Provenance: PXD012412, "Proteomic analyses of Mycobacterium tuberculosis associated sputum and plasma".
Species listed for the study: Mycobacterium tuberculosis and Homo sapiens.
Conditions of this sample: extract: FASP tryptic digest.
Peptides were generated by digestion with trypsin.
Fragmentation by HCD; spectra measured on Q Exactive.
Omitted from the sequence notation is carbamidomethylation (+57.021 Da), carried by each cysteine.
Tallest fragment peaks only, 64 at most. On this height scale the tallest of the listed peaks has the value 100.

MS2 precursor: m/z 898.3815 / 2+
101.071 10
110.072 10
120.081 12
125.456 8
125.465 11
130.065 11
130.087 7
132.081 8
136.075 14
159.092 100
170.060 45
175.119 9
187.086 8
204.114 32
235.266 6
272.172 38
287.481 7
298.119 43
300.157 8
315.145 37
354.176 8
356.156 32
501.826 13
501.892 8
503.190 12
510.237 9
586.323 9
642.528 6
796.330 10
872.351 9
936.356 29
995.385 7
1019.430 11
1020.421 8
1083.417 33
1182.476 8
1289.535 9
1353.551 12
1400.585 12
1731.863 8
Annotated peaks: 356.156 [y3], 503.190 [y4], 936.356 [y8], 1083.417 [y9], 1182.476 [y10], 1353.551 [y12], 315.145 [b2], 872.351 [y8-CH4SO], 796.330 [y14-H2O++], 298.119 [b2-NH3], 101.071 [imm(Q)], 110.072 [imm(H)], 120.081 [imm(F)], 159.092 [imm(W)]
Possible sequences:
1. WQQGNVFSCSVM(ox)HEA (firm)
Modifications: oxidation on M12
Molecular formula: C76H110N22O25S2
Error: +1.7 ppm
Observed mass: 1794.748 Da